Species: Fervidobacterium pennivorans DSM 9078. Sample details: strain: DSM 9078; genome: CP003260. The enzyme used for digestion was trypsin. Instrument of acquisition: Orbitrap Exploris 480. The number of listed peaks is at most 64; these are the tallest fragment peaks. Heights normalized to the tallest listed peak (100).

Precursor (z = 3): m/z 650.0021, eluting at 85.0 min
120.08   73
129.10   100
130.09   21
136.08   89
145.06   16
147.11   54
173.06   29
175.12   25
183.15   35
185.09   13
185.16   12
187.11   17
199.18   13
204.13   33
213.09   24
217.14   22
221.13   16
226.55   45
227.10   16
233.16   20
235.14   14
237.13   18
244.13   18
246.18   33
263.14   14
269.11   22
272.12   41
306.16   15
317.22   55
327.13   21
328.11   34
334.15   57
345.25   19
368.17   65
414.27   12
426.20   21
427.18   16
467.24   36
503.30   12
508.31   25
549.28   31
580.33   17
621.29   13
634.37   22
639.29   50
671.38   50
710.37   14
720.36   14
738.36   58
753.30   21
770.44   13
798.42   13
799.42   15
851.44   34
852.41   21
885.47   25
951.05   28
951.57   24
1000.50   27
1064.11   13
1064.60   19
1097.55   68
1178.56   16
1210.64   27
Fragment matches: 129.10 y_1-18; 130.09 y_1-17; 136.08 immonium Y; 145.06 a_2; 147.11 y_1; 173.06 b_2; 185.09 internal-PD-28; 213.09 internal-PD; 235.14 internal-VY-28; 237.13 internal-HV; 244.13 a_3; 246.18 y_2; 263.14 internal-VY; 269.11 internal-MH; 272.12 b_3; 327.13 internal-YY; 328.11 internal-PDD; 345.25 y_3; 368.17 internal-VMH; 426.20 internal-VYY; 427.18 internal-PDDV; 467.24 internal-VVMH; 508.31 y_4; 549.28 y_9^2+; 639.29 b_6; 671.38 y_5; 710.37 a_7; 738.36 b_7; 753.30 internal-PDDVYY; 770.44 y_6; 851.44 b_8; 885.47 y_7; 1000.50 y_8; 1097.55 y_9; 1178.56 b_11; 1210.64 y_10
Best hit: DGVVMHVLPDDVYYVVK (very high, 99%)
Precursor error: +1.7 ppm; Bond coverage: 13 of 16; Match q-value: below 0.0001; Protein: NADH:ubiquinone oxidoreductase, NADH-binding (51 kD) subunit (Ferpe_1116, H9UCH4); Residues: 51-67; Organism: Fervidobacterium pennivorans; Order not shown by the fragments: D1-G2, V4-H6